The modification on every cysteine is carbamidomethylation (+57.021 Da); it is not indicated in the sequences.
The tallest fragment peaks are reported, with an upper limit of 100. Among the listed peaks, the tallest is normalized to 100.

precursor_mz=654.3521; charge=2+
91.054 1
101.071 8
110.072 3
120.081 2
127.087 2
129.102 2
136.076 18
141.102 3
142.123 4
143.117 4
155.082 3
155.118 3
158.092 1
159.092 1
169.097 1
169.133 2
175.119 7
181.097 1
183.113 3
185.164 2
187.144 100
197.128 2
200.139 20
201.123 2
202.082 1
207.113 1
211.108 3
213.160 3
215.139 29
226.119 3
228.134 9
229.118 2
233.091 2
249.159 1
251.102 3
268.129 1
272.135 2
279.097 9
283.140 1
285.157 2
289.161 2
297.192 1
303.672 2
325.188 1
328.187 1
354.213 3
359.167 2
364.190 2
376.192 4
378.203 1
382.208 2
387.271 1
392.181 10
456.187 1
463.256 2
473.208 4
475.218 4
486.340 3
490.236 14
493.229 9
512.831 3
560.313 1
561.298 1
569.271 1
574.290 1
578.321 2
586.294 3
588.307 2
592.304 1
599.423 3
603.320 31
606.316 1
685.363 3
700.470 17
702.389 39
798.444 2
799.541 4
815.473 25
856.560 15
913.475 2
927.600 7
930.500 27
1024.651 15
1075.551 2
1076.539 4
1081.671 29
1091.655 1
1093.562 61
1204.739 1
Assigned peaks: y(1) at 175.119 | y(2) at 289.161 | y(3) at 376.192 | y(4) at 490.236 | y(5) at 603.320 | y(6) at 702.389 | y(7) at 815.473 | y(8) at 930.500 | y(9) at 1093.562 | b(2) at 215.139 | b(3) at 378.203 | b(4) at 493.229 | b(5) at 606.316 | y(1)-NH3 at 158.092 | y(2)-NH3 at 272.135 | y(3)-NH3 at 359.167 | y(4)-NH3 at 473.208 | y(5)-NH3 at 586.294 | y(6)-NH3 at 685.363 | y(7)-NH3 at 798.444 | y(8)-NH3 at 913.475 | y(9)-H2O at 1075.551 | y(9)-NH3 at 1076.539 | b(2)-H2O at 197.128 | b(4)-H2O at 475.218 | b(5)-H2O at 588.307 | a(2) at 187.144 | a(5) at 578.321 | int. IV-CO at 185.164 | int. DI-CO at 201.123 | int. NS at 202.082 | int. IV at 213.160 | int. DI at 229.118 | int. YD-CO at 251.102 | int. YD at 279.097 | int. DIV at 328.187 | int. IYD at 392.181 | immonium Y at 136.076
Candidate peptides:
#1 TIYDIVLNSNR, probability 99%
PTMs: none; Formula: C57H94N16O19; Calculated monoisotopic mass: 1306.6881 Da; Precursor mass error: +1.2 ppm; Intensity explained: 68%; Cleavages seen: 9 of 10; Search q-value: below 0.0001; Protein: Aminopeptidase P family protein (IGS65_009205, A0AAX1K256); Position in protein: 240-250; Taxon: Streptococcus mutans; Order not shown by the fragments: T1-I2
Likely interfering peptide: NIGPAGVTIVIVR (2+, m/z 654.90): b(2) at 228.134 | b(3) at 285.157 | b(4) at 382.208 | y(3) at 387.271 | y(4) at 486.340 | y(5) at 599.423 | y(6) at 700.470 | y(7) at 799.541 | y(8) at 856.560 | y(9) at 927.600 | y(10) at 1024.651 | y(11) at 1081.671

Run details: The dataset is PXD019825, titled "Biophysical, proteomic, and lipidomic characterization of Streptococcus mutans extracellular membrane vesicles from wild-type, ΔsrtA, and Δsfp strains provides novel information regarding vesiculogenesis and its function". Sample species: Streptococcus mutans serotype C. The peptides come from proteins digested with trypsin. MS instrument: Q Exactive HF.